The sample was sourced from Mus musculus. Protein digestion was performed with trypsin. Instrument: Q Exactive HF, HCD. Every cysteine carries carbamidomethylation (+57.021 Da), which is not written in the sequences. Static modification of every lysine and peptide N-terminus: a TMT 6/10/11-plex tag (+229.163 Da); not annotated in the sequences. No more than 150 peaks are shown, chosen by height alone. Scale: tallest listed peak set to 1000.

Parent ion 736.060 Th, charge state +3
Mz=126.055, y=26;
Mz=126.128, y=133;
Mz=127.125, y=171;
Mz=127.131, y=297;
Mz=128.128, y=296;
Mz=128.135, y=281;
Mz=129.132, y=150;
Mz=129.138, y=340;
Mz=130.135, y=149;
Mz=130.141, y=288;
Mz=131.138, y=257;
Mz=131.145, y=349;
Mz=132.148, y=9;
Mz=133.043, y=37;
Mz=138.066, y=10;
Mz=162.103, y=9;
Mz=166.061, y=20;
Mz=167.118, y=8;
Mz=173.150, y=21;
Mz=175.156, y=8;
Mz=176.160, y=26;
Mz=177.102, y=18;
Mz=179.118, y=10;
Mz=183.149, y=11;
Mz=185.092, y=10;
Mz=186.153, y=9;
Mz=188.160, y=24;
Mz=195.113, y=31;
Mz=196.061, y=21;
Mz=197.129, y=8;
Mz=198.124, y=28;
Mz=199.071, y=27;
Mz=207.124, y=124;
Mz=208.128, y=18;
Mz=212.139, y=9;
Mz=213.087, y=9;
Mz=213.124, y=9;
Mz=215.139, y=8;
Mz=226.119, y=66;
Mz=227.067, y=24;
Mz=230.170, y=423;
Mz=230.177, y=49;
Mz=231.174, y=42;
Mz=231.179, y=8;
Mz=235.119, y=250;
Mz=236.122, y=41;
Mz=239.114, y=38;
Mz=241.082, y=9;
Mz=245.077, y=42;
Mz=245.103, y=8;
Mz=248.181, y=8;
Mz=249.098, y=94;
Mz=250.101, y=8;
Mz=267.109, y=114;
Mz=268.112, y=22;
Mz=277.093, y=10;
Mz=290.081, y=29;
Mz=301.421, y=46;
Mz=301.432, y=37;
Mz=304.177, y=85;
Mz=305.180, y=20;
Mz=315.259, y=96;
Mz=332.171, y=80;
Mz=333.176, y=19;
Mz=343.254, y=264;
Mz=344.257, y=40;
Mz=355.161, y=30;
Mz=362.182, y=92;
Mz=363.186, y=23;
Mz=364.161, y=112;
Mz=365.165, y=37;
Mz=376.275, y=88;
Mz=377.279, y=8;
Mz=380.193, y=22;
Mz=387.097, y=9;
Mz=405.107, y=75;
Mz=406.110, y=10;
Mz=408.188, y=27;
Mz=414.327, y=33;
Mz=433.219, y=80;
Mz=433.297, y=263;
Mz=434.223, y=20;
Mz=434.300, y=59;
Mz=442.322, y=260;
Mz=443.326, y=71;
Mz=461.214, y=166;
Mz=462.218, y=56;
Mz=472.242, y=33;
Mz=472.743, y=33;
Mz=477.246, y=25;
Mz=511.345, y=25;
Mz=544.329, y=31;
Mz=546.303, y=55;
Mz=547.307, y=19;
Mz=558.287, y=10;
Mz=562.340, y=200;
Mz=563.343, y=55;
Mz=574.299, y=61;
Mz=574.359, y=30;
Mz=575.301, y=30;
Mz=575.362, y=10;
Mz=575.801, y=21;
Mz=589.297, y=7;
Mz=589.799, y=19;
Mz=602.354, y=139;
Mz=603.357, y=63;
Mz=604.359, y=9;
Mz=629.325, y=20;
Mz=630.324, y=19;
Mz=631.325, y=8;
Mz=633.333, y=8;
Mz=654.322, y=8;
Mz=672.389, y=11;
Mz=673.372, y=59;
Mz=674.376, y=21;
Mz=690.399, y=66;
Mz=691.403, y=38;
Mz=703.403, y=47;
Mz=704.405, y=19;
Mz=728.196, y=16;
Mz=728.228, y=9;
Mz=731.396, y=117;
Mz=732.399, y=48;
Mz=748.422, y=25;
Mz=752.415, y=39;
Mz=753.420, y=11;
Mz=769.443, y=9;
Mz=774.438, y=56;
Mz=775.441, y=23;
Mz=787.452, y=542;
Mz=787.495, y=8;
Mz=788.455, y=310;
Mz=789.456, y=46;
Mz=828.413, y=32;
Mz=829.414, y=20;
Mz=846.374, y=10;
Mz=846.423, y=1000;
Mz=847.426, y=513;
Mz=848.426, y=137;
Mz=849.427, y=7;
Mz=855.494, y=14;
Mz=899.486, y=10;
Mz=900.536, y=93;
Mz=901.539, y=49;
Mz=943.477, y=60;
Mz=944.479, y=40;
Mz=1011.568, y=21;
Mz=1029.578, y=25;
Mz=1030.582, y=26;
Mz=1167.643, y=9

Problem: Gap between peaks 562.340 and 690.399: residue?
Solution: Taking the difference yields 128.059, in agreement with glutamine (Q), residue mass 128.059.

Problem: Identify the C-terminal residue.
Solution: It is lysine (K).

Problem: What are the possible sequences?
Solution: LVCEDPPHELPQEGK [0.99]

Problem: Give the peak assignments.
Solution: 126.13: tag reporter | 127.13: tag reporter | 127.13: tag reporter | 128.13: tag reporter | 128.14: tag reporter | 129.13: tag reporter | 129.14: tag reporter | 130.14: tag reporter | 130.14: tag reporter | 131.14: tag reporter | 131.15: tag reporter | 132.15: tag reporter 13C | 133.04: immonium C(cam) | 167.12: internal PP-CO | 185.09: internal DP-CO | 195.11: internal PP | 198.12: internal PQ-CO | 207.12: internal PH-CO | 208.13: internal PH-CO 13C | 213.09: internal DP | 226.12: internal PQ | 227.07: internal ED-H2O | 230.17: whole tag | 231.17: whole tag 13C | 235.12: internal PH | 236.12: internal PH 13C | 239.11: internal HE-CO | 245.08: internal ED | 249.10: internal HE-H2O | 250.10: internal HE-H2O 13C | 267.11: internal HE | 268.11: internal HE 13C | 290.08: internal CE | 315.26: a1 | 332.17: internal PPH | 333.18: internal PPH 13C | 343.25: b1 | 344.26: b1 13C | 355.16: internal PQE | 362.18: internal HEL-H2O | 363.19: internal HEL-H2O 13C | 364.16: internal PHE | 365.17: internal PHE 13C | 376.28: y1 | 377.28: y1 13C | 380.19: internal HEL | 387.10: internal CED-H2O | 405.11: internal CED | 406.11: internal CED 13C | 414.33: a2 | 433.30: y2 | 434.30: y2 13C | 442.32: b2 | 443.33: b2 13C | 461.21: internal PPHE | 462.22: internal PPHE 13C | 477.25: internal PHEL | 544.33: y3-H2O | 562.34: y3 | 563.34: y3 13C | 574.30: internal PPHEL | 574.36: a3 | 575.30: internal PPHEL 13C | 575.36: a3 13C | 589.30: b8++ | 602.35: b3 | 603.36: b3 13C | 604.36: b3 13C2 | 672.39: y4-H2O | 673.37: y4-NH3 | 674.38: y4-NH3 13C | 690.40: y4 | 691.40: y4 13C | 703.40: a4 | 704.41: a4 13C | 731.40: b4 | 732.40: b4 13C | 769.44: y5-H2O | 787.45: y5 | 788.46: y5 13C | 789.46: y5 13C2 | 828.41: b5-H2O | 829.41: b5-H2O 13C | 846.42: b5 | 847.43: b5 13C | 848.43: b5 13C2 | 849.43: b5 13C3 | 900.54: y6 | 901.54: y6 13C | 943.48: b6 | 944.48: b6 13C | 1011.57: y7-H2O | 1029.58: y7 | 1030.58: y7 13C

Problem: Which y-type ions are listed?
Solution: y1, y2, y3, y4, y5, y6 and y7.

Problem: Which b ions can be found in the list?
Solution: b1, b2, b3, b4, b5, b6 and b8.

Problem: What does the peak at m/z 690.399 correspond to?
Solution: The peak at m/z 690.399 is y4: the last 4 residues (QEGK), charge 1+.